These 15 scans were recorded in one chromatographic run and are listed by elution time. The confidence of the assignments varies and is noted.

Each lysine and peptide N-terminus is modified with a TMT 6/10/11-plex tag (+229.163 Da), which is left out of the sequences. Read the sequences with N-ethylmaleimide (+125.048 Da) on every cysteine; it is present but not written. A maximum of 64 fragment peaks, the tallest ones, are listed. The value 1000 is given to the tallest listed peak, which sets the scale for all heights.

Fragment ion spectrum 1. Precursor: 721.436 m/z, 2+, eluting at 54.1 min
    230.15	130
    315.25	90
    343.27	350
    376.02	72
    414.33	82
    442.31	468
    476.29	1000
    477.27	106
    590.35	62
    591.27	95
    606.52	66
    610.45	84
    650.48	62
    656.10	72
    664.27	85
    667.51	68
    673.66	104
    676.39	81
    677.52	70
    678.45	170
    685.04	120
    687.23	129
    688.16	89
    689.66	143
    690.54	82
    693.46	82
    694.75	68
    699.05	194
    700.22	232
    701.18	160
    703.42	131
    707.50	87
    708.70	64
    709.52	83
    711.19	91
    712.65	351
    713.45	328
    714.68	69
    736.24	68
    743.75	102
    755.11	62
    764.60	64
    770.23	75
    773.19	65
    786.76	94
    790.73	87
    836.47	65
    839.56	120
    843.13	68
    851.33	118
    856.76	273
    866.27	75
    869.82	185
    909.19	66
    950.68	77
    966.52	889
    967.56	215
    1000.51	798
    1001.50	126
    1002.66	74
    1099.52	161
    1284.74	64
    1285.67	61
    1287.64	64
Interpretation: LVPALQN(deam)SITR
How sure: highly likely, 95%
Ions assigned: 315.25 (a1), 343.27 (b1), 414.33 (a2), 442.31 (b2), 476.29 (y4), 477.27 (y4 isotope), 591.27 (y5), 610.45 (b4), 712.65 (precursor-H2O++), 966.52 (b7), 967.56 (b7 isotope), 1000.51 (y9), 1001.50 (y9 isotope), 1099.52 (y10)

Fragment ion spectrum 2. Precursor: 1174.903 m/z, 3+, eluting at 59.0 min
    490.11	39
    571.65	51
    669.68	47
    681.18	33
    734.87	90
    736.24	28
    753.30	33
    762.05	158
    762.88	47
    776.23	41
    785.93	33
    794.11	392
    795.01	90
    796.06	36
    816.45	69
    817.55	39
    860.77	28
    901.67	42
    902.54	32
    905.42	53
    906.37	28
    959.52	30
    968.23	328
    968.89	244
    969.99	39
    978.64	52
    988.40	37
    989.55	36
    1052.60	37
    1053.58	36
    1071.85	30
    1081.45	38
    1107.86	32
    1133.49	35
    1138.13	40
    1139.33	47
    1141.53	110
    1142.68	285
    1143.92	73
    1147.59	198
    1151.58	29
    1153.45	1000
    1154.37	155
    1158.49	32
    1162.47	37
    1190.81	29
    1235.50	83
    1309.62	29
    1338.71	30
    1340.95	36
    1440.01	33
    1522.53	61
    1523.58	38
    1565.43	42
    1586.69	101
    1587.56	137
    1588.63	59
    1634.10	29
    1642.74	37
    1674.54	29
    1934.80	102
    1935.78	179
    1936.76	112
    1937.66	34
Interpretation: YKVEYPVMYSTDPEN(deam)GHM(ox)FNCIQR picked at isotope +1
How sure: more likely than not, 65%
Other possibilities: YKVEYPVMYSTDPENGHM(ox)FNCIQR picked at isotope +2 (less likely, 20%); YKVEYPVMYSTDPENGHM(ox)FN(deam)CIQR picked at isotope +1 (less likely, 5%)
Either deamidation, or the instrument picked a heavier isotope.
Ions assigned (top candidate): 681.18 (y10++), 734.87 (b8++), 762.05 (y18+++), 794.11 (y12++), 816.45 (b9++), 905.42 (y6), 906.37 (y6 isotope), 968.23 (b12++), 978.64 (b4), 1133.49 (y18-H2O++), 1141.53 (b5), 1142.68 (y18++), 1235.50 (b17++), 1565.43 (y23++), 1587.56 (y12), 1588.63 (y12 isotope), 1674.54 (b23++), 1934.80 (b12)

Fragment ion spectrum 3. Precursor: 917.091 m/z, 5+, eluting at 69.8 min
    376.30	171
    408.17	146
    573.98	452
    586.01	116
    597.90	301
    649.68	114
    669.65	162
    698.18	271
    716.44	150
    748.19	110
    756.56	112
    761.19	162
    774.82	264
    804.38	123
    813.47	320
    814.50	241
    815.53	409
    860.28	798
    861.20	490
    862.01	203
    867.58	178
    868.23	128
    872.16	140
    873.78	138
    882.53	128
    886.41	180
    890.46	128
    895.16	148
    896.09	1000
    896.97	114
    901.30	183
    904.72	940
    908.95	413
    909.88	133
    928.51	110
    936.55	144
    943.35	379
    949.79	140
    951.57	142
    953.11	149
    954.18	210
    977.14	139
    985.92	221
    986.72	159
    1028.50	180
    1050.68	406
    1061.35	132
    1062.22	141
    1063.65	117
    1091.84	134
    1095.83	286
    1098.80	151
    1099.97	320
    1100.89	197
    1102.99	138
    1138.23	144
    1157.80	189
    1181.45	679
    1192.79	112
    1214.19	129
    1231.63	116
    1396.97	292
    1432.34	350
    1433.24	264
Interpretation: AWTQVLLGQ(deam)AEDKAEVDM(ox)DTDAPQVSHKPGGEPK
How sure: highly likely, 85%
Ions assigned: 376.30 (y1), 586.01 (y7++), 716.44 (y5 or b4), 813.47 (y6), 815.53 (b5), 860.28 (y12++), 928.51 (b6), 953.11 (y14++), 1050.68 (b15++), 1061.35 (y16++), 1098.80 (b8), 1099.97 (b16++), 1138.23 (b27+++), 1157.80 (b17++), 1231.63 (b18++), 1396.97 (b21++), 1432.34 (b22++)

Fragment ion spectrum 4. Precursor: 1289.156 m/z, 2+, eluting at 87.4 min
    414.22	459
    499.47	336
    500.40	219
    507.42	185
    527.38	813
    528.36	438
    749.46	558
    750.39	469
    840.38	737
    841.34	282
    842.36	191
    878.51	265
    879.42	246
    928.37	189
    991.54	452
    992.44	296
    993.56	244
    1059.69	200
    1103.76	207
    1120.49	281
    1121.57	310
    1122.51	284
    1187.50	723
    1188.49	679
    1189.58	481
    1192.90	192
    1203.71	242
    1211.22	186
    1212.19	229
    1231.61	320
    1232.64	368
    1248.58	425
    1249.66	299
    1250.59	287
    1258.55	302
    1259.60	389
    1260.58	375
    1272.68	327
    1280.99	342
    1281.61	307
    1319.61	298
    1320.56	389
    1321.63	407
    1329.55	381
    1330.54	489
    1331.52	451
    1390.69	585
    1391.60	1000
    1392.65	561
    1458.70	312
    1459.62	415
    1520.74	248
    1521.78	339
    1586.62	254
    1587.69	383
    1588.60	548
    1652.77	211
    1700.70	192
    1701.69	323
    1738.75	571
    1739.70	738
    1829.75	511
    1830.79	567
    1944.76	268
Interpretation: PSLPSESMEAAQELENQMK
How sure: almost certain, 99%
Ions assigned: 414.22 (b2), 507.42 (y2), 527.38 (b3), 749.46 (y4), 840.38 (b6), 841.34 (b6 isotope), 878.51 (y5), 991.54 (y6), 992.44 (y6 isotope), 1120.49 (y7), 1187.50 (b9), 1188.49 (b9 isotope), 1248.58 (y8), 1249.66 (y8 isotope), 1258.55 (b10), 1319.61 (y9), 1329.55 (b11), 1390.69 (y10), 1586.62 (b13)

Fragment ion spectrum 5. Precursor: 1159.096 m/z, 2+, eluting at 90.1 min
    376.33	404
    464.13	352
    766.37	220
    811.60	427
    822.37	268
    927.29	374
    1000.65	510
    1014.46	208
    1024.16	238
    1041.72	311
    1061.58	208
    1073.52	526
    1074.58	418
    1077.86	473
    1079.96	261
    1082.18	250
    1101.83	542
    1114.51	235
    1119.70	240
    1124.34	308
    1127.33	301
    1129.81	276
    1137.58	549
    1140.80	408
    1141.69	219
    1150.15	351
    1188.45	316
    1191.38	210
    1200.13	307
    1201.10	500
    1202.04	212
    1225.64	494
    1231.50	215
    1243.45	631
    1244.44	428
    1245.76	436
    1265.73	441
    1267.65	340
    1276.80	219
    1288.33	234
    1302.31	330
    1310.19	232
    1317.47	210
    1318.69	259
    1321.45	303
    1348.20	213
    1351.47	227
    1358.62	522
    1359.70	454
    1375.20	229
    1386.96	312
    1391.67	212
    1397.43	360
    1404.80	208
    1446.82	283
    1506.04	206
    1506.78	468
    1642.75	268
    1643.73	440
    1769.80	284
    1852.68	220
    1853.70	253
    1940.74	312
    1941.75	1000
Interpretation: SFPLHFDENSFFAGDK picked at isotope +1
How sure: highly likely, 95%
Ions assigned: 376.33 (y1), 464.13 (b2), 766.37 (y5), 811.60 (b5), 822.37 (y12++), 927.29 (y14++), 1000.65 (y7 or y15++), 1073.52 (b7), 1074.58 (b7 isotope), 1114.51 (y8), 1243.45 (y9), 1244.44 (y9 isotope), 1358.62 (y10), 1359.70 (y10 isotope), 1642.75 (y12), 1852.68 (y14), 1853.70 (y14 isotope), 1940.74 (b15)

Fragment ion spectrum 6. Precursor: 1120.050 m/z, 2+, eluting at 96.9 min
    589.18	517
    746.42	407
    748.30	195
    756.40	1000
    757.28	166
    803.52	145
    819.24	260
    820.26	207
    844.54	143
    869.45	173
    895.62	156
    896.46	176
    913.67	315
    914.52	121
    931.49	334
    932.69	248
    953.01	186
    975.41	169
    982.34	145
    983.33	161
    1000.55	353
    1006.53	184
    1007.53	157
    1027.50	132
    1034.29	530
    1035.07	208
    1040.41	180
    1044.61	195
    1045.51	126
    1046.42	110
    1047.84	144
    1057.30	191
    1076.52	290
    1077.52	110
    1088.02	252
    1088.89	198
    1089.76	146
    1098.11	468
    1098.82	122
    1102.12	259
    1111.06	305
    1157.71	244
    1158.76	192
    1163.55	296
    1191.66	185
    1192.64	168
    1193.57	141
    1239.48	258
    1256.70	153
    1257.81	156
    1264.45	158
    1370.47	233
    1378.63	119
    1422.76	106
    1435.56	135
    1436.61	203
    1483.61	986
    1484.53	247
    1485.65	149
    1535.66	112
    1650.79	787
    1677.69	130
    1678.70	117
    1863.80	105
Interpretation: DETQEHQPLQLEEEQR picked at isotope +1
How sure: less likely, 25%
Ions assigned: 803.52 (y6), 931.49 (y7), 932.69 (y7 isotope), 1027.50 (y8-NH3), 1044.61 (y8), 1045.51 (y8 isotope), 1435.56 (b10), 1535.66 (y12), 1677.69 (b12), 1678.70 (b12 isotope)

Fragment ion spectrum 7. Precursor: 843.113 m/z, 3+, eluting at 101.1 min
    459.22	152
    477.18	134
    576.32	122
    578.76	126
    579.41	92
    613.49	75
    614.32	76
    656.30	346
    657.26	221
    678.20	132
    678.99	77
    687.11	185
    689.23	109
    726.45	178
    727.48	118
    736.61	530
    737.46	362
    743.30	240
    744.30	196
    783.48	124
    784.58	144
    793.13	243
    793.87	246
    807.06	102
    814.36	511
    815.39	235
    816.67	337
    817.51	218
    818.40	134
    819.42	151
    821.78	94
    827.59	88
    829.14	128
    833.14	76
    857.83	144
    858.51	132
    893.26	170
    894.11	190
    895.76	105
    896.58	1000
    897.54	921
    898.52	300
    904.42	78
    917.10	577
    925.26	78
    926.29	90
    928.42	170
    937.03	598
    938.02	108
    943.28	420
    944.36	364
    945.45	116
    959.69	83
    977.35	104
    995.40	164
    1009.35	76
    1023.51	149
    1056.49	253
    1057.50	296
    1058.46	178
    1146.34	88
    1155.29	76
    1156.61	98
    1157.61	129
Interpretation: LAQALGLPYSEVIEASPD(-h2o)GTER
How sure: less likely, 35%
Other possibilities: LAQALGLPYSEVIEASPDGTE(-h2o)R (less likely, 25%); LAQALGLPYSEVIEASPDGT(-h2o)ER (less likely, 15%); LAQALGLPYSEVIEAS(-h2o)PDGTER (less likely, 10%)
The doubt is over which residue is modified.
Ions assigned (top candidate): 578.76 (y11++ or b9++), 613.49 (b4), 656.30 (y6), 687.11 (b11++), 726.45 (b5), 736.61 (b12++), 743.30 (y7), 783.48 (b6), 793.13 (b13++), 814.36 (y8), 815.39 (y8 isotope), 816.67 (y15++), 893.26 (b15++), 896.58 (b7), 925.26 (y9-H2O), 943.28 (y9), 1056.49 (y10), 1057.50 (y20++), 1156.61 (b9)

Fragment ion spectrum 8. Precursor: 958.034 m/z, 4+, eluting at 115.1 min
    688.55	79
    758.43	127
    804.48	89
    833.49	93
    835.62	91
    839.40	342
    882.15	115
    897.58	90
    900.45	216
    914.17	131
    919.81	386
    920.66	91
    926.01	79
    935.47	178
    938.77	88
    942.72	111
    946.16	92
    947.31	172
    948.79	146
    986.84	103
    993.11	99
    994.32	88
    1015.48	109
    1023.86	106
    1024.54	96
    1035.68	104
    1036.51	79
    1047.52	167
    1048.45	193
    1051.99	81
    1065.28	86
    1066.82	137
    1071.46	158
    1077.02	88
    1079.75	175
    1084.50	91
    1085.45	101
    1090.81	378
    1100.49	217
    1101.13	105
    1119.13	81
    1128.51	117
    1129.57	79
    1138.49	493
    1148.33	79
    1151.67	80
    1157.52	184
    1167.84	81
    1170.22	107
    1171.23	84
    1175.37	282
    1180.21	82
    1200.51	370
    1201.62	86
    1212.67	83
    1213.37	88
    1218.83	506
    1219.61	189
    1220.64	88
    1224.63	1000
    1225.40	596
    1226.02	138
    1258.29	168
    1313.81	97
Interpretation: WLTQIAELEKEQGSLATVAAQREEELSALR picked at isotope +1
How sure: almost certain, 99%
Ions assigned: 688.55 (y6), 758.43 (b4), 839.40 (y21+++), 919.81 (y23+++), 993.11 (b13++), 1071.46 (b7), 1079.75 (y20++), 1090.81 (b25+++), 1128.51 (b16++ or b26+++), 1138.49 (y29+++), 1218.83 (b29+++), 1258.29 (y21++), 1313.81 (b9)

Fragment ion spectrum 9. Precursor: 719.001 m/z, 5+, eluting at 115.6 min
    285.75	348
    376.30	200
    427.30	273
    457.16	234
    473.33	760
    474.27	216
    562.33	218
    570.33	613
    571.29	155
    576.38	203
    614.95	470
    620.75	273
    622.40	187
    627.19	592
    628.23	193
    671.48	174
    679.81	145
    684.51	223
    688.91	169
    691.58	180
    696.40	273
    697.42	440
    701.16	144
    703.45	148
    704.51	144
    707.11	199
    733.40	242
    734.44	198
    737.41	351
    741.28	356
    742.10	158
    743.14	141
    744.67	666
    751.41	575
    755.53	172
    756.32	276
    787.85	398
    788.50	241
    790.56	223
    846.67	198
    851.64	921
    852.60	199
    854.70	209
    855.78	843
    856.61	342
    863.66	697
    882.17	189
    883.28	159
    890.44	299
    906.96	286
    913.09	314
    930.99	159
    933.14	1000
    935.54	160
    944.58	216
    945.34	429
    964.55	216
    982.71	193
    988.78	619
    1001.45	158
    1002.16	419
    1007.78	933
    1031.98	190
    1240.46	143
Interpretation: EGQDVALKADSEYPTWLFQVNLGPPK picked at isotope +1
How sure: almost certain, 99%
Ions assigned: 285.75 (y3++), 376.30 (y1), 473.33 (y2), 474.27 (y2 isotope), 570.33 (y3), 571.29 (y3 isotope), 614.95 (y9++), 627.19 (y4), 628.23 (y4 isotope), 671.48 (y10++), 851.64 (b12++), 854.70 (y6 or y13-H2O++), 863.66 (y13++), 933.14 (b13++), 935.54 (y7-H2O), 945.34 (y14++), 1031.98 (b15++)

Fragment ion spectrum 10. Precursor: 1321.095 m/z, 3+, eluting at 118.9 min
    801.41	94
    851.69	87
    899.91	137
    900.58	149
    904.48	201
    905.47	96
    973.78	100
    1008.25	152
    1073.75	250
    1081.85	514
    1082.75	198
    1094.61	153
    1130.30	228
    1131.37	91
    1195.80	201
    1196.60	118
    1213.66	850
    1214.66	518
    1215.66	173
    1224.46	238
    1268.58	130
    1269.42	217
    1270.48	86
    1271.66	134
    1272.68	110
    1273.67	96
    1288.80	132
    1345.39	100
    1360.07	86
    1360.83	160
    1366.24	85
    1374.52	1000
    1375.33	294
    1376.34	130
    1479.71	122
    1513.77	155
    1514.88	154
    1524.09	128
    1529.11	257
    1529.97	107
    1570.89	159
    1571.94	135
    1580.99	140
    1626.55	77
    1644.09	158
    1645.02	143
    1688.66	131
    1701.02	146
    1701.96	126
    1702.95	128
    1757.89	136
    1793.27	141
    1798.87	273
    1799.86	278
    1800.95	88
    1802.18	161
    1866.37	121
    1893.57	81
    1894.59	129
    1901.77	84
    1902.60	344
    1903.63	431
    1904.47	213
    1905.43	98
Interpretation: Q(deam)NISEIKIEGLDSEMIMKPLVTEINAK
How sure: about even, 45%
Other possibilities: QNISEIKIEGLDSEMIMKPLVTEINAK picked at isotope +1 (less likely, 30%); QN(deam)ISEIKIEGLDSEMIMKPLVTEINAK (less likely, 15%)
Ions assigned (top candidate): 851.69 (y11++), 900.58 (b12++), 904.48 (y6), 905.47 (y6 isotope), 973.78 (y13++), 1081.85 (y15++), 1213.66 (y9), 1214.66 (y9 isotope), 1224.46 (y18++), 1288.80 (y19++), 1345.39 (y20++), 1374.52 (b18++), 1479.71 (b20++), 1524.09 (y21++), 1570.89 (y10), 1571.94 (y10 isotope), 1688.66 (y24++), 1701.02 (b24++), 1701.96 (y11), 1702.95 (y11 isotope), 1757.89 (b25++), 1802.18 (y26++)

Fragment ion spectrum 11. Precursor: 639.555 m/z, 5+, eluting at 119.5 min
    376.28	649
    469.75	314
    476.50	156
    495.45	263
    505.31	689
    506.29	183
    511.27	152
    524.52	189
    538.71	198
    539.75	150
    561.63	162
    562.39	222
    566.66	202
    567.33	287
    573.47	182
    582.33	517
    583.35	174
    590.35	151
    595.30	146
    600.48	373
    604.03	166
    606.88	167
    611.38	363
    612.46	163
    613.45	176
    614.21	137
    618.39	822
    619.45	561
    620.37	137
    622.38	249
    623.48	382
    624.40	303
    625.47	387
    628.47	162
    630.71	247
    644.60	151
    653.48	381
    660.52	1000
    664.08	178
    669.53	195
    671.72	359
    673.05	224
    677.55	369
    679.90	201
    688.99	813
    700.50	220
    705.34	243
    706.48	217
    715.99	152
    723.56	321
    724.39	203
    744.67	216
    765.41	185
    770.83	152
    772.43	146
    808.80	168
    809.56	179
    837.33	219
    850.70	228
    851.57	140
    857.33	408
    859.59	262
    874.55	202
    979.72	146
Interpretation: EMYALTQGTIPIIGVGGVSSGQDALEK picked at isotope +1
How sure: highly likely, 90%
Ions assigned: 376.28 (y1), 495.45 (y7++), 505.31 (y2), 506.29 (y2 isotope), 582.33 (y9++), 618.39 (y3), 660.52 (y11++), 688.99 (y12++), 859.59 (b14++)

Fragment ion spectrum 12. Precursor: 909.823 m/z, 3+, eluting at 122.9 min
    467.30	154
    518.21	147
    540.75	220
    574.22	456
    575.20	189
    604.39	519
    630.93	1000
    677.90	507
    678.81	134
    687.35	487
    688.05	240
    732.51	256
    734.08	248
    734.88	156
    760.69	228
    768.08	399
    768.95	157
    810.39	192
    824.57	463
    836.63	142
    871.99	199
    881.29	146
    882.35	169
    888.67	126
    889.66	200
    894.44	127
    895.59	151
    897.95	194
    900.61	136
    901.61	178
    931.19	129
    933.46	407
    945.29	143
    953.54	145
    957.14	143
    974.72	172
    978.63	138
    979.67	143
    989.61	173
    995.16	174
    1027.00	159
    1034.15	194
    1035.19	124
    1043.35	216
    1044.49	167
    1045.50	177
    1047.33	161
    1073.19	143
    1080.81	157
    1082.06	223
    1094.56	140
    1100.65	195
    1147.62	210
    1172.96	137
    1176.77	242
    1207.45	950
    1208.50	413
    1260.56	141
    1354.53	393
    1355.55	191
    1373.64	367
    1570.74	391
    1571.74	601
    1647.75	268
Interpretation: no peptide assigned

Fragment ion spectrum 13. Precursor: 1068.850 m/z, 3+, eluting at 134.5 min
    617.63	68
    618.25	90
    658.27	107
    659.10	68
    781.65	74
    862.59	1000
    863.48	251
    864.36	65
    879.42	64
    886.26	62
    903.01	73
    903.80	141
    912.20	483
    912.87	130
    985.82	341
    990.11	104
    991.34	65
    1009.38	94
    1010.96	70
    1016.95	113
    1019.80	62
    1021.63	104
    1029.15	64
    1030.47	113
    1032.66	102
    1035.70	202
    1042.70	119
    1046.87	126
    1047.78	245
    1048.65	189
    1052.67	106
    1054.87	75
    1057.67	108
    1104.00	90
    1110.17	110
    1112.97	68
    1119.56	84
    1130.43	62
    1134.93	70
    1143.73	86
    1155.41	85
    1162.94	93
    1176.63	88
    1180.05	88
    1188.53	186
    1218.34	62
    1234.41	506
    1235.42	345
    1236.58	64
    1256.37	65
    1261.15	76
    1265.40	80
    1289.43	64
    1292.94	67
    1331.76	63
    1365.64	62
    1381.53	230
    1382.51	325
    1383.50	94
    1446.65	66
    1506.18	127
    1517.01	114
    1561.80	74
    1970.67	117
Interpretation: VGVDPDQETYINYVFPCFDSAQSVR picked at isotope +1
How sure: about even, 55%
Ions assigned: 862.59 (b13++), 879.42 (y14++), 903.01 (b14-H2O++), 912.20 (b14++), 985.82 (b15++), 1119.56 (y9-H2O), 1234.41 (y10), 1235.42 (y10 isotope), 1381.53 (y11), 1446.65 (b11), 1506.18 (b24-H2O++)

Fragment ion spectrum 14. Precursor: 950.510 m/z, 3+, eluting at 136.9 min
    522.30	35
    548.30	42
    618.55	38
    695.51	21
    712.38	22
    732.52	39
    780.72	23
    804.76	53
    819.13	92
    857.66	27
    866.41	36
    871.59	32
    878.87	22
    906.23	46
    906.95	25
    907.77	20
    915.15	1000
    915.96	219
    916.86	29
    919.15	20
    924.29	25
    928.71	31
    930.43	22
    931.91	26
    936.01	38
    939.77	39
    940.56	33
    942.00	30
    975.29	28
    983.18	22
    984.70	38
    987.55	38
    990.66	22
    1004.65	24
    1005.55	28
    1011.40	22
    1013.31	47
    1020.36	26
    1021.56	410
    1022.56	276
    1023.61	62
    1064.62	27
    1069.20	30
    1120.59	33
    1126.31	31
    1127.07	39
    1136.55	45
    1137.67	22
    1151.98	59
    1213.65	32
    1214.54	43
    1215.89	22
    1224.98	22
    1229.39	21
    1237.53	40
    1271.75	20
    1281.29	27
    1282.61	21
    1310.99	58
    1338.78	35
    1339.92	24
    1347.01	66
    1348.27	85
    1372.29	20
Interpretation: unidentified

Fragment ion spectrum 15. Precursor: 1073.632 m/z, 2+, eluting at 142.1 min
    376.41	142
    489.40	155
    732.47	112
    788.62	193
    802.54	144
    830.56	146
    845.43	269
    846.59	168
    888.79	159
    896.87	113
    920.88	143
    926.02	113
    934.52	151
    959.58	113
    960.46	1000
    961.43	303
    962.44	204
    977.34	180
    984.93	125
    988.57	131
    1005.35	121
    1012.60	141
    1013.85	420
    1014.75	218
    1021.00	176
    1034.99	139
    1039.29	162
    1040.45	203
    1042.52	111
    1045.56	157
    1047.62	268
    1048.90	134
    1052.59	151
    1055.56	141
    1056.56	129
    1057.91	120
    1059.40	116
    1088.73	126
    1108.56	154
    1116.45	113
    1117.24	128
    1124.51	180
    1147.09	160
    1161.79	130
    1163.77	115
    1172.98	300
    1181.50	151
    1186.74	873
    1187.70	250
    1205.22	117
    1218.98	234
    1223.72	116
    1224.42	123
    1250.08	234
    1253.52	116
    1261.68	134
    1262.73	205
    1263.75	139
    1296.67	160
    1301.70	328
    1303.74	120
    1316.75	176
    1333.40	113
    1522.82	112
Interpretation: IFQNLN(deam)GALDEVILK
How sure: highly likely, 95%
Ions assigned: 489.40 (y2), 732.47 (b4), 830.56 (y5), 845.43 (b5), 846.59 (b5 isotope), 960.46 (b6), 961.43 (b6 isotope), 1186.74 (y9), 1187.70 (y9 isotope), 1301.70 (y10), 1316.75 (b10)

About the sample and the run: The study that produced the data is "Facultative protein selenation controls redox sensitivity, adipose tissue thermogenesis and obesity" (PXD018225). The analysed material came from Mus musculus. The study developed a mass spectrometric method to detect selenium incorporated into proteins in place of sulfur, focusing on thermogenic adipose tissue in mice. It examined facultative selenocysteine incorporation at cysteine sites such as UCP1 C253 and the effect of dietary selenium supplementation. Proteins were subjected to digestion with trypsin. Peptides were fragmented with CID and the spectra were recorded on LTQ Orbitrap Velos. Fragments were measured at unit resolution, so match them within 0.5 m/z.